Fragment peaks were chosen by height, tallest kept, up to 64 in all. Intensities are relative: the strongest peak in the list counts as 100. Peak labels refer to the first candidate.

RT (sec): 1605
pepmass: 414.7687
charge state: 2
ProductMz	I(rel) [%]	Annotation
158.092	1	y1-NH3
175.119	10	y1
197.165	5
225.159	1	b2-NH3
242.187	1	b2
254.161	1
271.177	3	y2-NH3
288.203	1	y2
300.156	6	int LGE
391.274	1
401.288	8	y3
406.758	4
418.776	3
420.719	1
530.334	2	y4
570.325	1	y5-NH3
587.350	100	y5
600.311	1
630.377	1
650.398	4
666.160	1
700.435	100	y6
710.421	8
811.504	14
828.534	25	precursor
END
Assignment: KLGELLR [0.99]
Elemental formula: C37H69N11O10; Calculated mass: 827.5229 Da; Precursor mass error: -0.0 ppm; Explained intensity: 85%; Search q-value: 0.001; Precursor neutral mass: 827.523 Da; Residues whose order the peaks leave open: none

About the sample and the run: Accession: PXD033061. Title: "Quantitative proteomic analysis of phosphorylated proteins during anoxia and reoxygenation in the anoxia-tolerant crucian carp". The sample analysed here came from Carassius carassius. The sample: material: brain; extract: phosphopeptides (TiO2 enrichment). Peptides were generated by digestion with trypsin. Instrument = Q Exactive.